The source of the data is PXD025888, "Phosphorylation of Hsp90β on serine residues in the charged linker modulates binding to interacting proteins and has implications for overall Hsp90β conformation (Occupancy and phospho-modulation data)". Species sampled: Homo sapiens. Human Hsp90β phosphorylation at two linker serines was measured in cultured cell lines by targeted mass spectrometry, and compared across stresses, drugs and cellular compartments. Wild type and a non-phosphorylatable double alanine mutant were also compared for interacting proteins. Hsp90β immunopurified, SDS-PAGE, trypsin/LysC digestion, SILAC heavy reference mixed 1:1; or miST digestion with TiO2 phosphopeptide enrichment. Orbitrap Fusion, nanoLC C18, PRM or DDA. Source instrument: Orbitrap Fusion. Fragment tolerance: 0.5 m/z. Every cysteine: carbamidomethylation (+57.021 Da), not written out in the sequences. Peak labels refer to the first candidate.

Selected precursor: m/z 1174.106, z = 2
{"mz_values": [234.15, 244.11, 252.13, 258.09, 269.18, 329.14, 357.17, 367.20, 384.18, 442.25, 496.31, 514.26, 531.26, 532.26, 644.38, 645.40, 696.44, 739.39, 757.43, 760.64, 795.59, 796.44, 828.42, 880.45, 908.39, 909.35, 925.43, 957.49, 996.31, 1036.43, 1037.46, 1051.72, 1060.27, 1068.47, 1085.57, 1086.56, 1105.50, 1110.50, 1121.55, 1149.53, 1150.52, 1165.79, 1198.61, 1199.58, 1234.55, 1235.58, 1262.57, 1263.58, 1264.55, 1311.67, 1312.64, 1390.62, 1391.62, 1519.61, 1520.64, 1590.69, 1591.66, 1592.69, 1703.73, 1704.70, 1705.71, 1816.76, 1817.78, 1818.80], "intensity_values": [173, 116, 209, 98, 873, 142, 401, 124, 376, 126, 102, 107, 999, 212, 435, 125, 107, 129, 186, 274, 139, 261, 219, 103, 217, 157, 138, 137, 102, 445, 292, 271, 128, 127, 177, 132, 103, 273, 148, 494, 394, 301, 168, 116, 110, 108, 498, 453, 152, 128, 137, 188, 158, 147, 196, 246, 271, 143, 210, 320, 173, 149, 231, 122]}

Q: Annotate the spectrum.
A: 269.18 is y(2); 384.18 is y(3); 531.26 is y(4); 644.38 is y(5); 757.43 is y(6); 828.42 is y(7); 957.49 is y(8); 1085.57 is y(9); 1198.61 is y(10); 1311.67 is y(11); 1060.27 is y(18)++; 357.17 is b(3); 908.39 is b(8); 1036.43 is b(9); 1149.53 is b(10); 1262.57 is b(11); 1390.62 is b(12); 1519.61 is b(13); 1590.69 is b(14); 1703.73 is b(15); 252.13 is y(2)-NH3; 367.20 is y(3)-NH3; 514.26 is y(4)-NH3; 739.39 is y(6)-H2O; 1068.47 is y(9)-NH3; 329.14 is a(3); 442.25 is a(4); 880.45 is a(8); 1121.55 is a(10); 532.26 is y(4) isotope; 645.40 is y(5) isotope; 909.35 is b(8) isotope; 1037.46 is b(9) isotope; 1086.56 is y(9) isotope; 1150.52 is b(10) isotope; 1199.58 is y(10) isotope; 1263.58 is b(11) isotope; 1391.62 is b(12) isotope; 1591.66 is b(14) isotope

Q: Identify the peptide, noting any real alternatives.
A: IDQLEGDHQLIQEALIFDNK(+8)
P(correct): 99%
Could also be: none